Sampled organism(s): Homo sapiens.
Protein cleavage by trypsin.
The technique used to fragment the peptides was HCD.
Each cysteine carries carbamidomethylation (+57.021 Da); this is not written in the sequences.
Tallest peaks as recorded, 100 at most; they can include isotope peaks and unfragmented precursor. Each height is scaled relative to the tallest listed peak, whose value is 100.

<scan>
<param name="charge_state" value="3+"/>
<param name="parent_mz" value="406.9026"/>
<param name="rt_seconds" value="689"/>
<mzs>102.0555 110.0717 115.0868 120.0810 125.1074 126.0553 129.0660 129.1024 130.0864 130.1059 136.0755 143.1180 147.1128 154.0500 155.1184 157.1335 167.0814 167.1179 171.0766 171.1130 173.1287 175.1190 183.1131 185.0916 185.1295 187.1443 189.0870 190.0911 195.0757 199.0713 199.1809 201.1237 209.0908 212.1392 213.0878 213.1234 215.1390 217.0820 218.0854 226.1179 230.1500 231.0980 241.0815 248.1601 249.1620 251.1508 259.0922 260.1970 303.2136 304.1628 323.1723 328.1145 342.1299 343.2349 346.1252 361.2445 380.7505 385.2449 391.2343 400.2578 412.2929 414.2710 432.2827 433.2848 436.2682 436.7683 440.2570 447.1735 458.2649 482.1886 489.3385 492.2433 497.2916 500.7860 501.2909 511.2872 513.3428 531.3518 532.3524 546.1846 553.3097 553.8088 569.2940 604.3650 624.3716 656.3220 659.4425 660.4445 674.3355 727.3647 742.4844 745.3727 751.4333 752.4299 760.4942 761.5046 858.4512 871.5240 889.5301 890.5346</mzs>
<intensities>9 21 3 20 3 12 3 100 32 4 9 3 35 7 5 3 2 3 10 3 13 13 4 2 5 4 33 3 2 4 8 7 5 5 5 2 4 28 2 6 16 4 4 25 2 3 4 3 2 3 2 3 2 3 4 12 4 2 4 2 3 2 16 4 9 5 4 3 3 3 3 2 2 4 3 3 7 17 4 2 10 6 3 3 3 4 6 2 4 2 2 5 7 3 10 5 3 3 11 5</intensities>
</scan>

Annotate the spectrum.
147.1128 y1 +K; 248.1601 y2 +T; 361.2445 y3 +L; 432.2827 y4 +A; 531.3518 y5 +V; 659.4425 y6 +K; 760.4942 y7 +T; 380.7505 y7++; 889.5301 y8 +E; 553.3097 y10++ +SE; 201.1237 b2 +LS; 858.4512 b8; 129.1024 y1-H2O; 130.0864 y1-NH3; 230.1500 y2-H2O; 343.2349 y3-H2O; 414.2710 y4-H2O; 513.3428 y5-H2O; 742.4844 y7-H2O; 871.5240 y8-H2O; 436.2682 y8-H2O++; 500.7860 y9-H2O++; 183.1131 b2-H2O; 173.1287 a2; 328.1145 internal SEE-H2O; 346.1252 internal SEE; 385.2449 internal VALT; 400.2578 internal TKVA; 412.2929 internal KVAL; 447.1735 internal SEET; 458.2649 internal ETKV; 102.0555 imm. E; 130.1059 y1-H2O iso1; 249.1620 y2 iso1; 433.2848 y4 iso1; 436.7683 y8-H2O++ iso1; 501.2909 y9-H2O++ iso1; 532.3524 y5 iso1; 553.8088 y10++ iso1; 660.4445 y6 iso1; 761.5046 y7 iso1; 890.5346 y8 iso1

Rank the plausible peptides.
LSEETKVALTK [99%]

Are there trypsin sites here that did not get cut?
1, after K6.